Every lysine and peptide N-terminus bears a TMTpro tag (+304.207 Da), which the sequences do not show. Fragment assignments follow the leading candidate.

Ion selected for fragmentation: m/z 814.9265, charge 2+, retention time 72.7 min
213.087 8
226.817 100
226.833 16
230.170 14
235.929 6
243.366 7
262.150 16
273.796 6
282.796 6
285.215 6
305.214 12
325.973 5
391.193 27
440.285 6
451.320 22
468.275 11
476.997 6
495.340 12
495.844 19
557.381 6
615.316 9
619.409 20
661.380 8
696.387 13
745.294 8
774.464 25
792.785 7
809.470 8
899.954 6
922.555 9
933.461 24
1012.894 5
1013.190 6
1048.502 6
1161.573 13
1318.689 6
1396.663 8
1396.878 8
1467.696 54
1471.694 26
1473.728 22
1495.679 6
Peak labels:
y2 262.150
y3 391.193
y8 933.461
y10 1161.573
b1 468.275
b3 696.387
b4 809.470
b5 922.555
a1 440.285
tag ion 305.214
Rank 1: YLDLISNDESR [99%]
Mods: only the fixed ones
Molecular formula: C64[13C]7H114N16[15N]2O25
Mass error: +0.4 ppm
Share of listed intensity explained: 23%
Precursor neutral mass: 1627.838 Da
Stretches of unproven order: L2-D3, S6-D8, S10-R11

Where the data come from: Protein cleavage by trypsin. Acquisition instrument: Orbitrap Fusion Lumos.